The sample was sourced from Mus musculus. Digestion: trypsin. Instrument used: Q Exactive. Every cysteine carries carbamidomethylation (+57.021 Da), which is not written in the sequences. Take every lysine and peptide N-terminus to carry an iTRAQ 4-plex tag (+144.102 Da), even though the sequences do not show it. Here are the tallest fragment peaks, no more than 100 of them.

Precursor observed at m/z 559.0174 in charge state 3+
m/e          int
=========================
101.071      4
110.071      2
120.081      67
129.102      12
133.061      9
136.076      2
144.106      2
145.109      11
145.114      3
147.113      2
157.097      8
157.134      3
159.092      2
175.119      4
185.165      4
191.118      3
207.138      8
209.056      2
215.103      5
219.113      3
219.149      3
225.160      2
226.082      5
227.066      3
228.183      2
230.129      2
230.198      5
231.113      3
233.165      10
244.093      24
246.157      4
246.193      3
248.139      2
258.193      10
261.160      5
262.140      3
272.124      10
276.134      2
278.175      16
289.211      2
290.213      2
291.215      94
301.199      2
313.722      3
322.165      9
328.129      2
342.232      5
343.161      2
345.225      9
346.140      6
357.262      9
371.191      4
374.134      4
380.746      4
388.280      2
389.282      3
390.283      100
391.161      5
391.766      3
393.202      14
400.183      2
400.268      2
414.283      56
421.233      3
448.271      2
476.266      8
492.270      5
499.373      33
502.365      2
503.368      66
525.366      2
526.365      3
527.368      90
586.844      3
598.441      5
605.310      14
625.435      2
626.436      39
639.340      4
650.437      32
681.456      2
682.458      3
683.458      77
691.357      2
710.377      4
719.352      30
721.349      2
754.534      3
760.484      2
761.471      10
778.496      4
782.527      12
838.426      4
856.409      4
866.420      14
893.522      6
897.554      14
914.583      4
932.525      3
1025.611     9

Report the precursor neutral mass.
Multiplying (m/z − 1.00728) by 3 gives a neutral mass of 1674.030 Da.

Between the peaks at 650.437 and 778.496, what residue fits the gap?
It works out to 128.059, which fits glutamine (Q) (residue mass 128.059).

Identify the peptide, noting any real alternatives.
IVGLVGVDQFLVK
Est. probability: 99%

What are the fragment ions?
101.071 → immonium Q
120.081 → immonium F
129.102 → int VG-CO
145.109 → whole tag
157.097 → int VG
215.103 → int VD
230.198 → a_1
233.165 → int FL-CO
244.093 → int DQ
248.139 → int QF-CO
258.193 → b_1
261.160 → int FL
272.124 → int GVD
276.134 → int QF
291.215 → y_1
343.161 → int VDQ
357.262 → b_2
371.191 → int VGVD
390.283 → y_2
391.161 → int DQF
400.183 → int GVDQ
414.283 → b_3
499.373 → a_4
503.368 → y_3
527.368 → b_4
598.441 → a_5
626.436 → b_5
650.437 → y_4
683.458 → b_6
754.534 → a_7
761.471 → y_5-NH3
778.496 → y_5
782.527 → b_7
893.522 → y_6
897.554 → b_8
1025.611 → b_9

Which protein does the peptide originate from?
Elongation factor 2 (Eef2, P58252), residues 469 to 481.

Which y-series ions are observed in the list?
y1, y2, y3, y4, y5 and y6.

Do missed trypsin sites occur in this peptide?
It has none.